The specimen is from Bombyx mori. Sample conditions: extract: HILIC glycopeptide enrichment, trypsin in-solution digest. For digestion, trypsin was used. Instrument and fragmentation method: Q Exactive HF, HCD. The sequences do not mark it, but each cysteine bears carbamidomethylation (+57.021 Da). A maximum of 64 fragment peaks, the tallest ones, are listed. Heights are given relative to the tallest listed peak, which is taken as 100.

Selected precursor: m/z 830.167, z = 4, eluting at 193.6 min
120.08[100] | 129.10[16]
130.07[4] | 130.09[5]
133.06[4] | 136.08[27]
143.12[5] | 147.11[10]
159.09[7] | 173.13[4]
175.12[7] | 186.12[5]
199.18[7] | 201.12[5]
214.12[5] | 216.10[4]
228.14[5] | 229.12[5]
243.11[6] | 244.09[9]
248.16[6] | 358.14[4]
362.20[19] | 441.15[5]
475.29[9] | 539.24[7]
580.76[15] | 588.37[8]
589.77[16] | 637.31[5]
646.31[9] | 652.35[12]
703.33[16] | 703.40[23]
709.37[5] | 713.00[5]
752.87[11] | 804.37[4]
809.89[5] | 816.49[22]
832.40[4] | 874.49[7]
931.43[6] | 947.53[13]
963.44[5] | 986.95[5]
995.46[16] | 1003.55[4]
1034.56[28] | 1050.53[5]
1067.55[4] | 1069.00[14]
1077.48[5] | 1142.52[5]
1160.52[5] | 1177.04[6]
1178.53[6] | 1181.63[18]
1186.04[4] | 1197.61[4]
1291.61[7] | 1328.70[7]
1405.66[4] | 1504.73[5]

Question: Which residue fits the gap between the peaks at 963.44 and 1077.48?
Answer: With a residue mass of 114.04, asparagine (N) matches the gap of 114.04.

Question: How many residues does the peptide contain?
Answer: The peptide has 28 residues.

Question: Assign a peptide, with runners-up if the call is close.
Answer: IIDHHSEMNTINVNQDQFFSMIDLINTK (99%)

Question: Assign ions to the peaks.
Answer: 147.11 [y1] | 248.16 [y2] | 362.20 [y3] | 475.29 [y4] | 588.37 [y5] | 703.40 [y6] | 816.49 [y7] | 947.53 [y8] | 1034.56 [y9] | 1181.63 [y10] | 1328.70 [y11] | 832.40 [b7] | 963.44 [b8] | 1077.48 [b9] | 539.24 [b9(2+)] | 1178.53 [b10] | 589.77 [b10(2+)] | 1291.61 [b11] | 646.31 [b11(2+)] | 1405.66 [b12] | 703.33 [b12(2+)] | 1504.73 [b13] | 752.87 [b13(2+)] | 809.89 [b14(2+)] | 931.43 [b16(2+)] | 995.46 [b17(2+)] | 1069.00 [b18(2+)] | 713.00 [b18(3+)] | 1142.52 [b19(2+)] | 1186.04 [b20(2+)] | 129.10 [y1-H2O] | 130.09 [y1-NH3] | 1160.52 [b10-H2O] | 580.76 [b10-H2O(2+)] | 637.31 [b11-H2O(2+)] | 986.95 [b17-NH3(2+)] | 1177.04 [b20-H2O(2+)] | 199.18 [a2] | 186.12 [internal-NV-CO] | 201.12 [internal-ID-CO] | 214.12 [internal-NV] | 216.10 [internal-NT] | 228.14 [internal-IN] | 229.12 [internal-ID] | 243.11 [internal-NQ] | 244.09 [internal-QD] | 358.14 [internal-NQD] | 120.08 [imm. F]

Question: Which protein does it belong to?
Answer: Transmembrane protein 214 (A0A8R1WLS5), residues 278 to 305 (not unique: other genes encoding it, 1).

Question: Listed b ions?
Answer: b7, b8, b9, b10, b11, b12, b13, b14, b16, b17, b18, b19 and b20.